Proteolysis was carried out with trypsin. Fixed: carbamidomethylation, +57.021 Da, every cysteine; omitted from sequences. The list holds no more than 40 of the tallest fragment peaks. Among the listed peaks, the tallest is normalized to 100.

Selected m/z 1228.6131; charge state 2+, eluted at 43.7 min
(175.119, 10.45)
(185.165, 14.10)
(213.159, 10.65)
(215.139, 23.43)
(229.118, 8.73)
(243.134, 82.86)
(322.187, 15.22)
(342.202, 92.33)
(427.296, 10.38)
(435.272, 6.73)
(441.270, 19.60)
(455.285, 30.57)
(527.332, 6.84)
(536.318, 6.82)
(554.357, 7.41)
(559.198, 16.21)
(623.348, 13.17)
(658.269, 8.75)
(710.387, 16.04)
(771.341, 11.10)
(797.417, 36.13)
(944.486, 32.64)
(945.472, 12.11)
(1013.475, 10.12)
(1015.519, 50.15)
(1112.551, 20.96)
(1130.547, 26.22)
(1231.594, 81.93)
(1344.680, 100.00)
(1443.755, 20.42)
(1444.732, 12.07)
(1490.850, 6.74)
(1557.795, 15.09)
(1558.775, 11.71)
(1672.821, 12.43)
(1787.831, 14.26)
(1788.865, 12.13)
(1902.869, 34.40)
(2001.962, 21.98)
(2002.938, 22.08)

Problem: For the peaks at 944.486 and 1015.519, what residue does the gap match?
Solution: The gap is 71.033, which matches alanine (A), residue mass 71.037.

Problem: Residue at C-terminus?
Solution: Arginine, written R.

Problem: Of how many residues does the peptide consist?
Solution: 22 residues long.

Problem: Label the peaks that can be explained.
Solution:
m/z 175.12: y1 +R
m/z 322.19: y2 +F
m/z 435.27: y3 +L
m/z 536.32: y4 +T
m/z 623.35: y5 +S
m/z 710.39: y6 +S
m/z 797.42: y7 +S
m/z 944.49: y8 +F
m/z 1015.52: y9 +A
m/z 1130.55: y10 +D
m/z 1231.59: y11 +T
m/z 1344.68: y12 +I
m/z 1443.76: y13 +V
m/z 1557.80: y14 +N
m/z 1672.82: y15 +D
m/z 1787.83: y16 +D
m/z 1902.87: y17 +D
m/z 2001.96: y18 +V
m/z 243.13: b2 +IE
m/z 342.20: b3 +V
m/z 455.29: b4 +I
m/z 554.36: b5 +V
m/z 1013.48: b9
m/z 1112.55: b10 +V
m/z 215.14: a2
m/z 185.17: internal VI-CO
m/z 213.16: internal VI
m/z 229.12: internal EV
m/z 441.27: internal EVIV

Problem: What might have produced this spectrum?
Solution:
  IEVIVDDDNVITDAFSSSTLFR, probability 0.99

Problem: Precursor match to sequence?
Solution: Error in ppm: -0.1 (calculated m/z 1228.6132).

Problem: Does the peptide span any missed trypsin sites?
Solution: The peptide contains none.

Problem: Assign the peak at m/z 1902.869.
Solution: The signal at m/z 1902.869 is annotated y17: the last 17 residues (DDDNVITDAFSSSTLFR), charge 1+.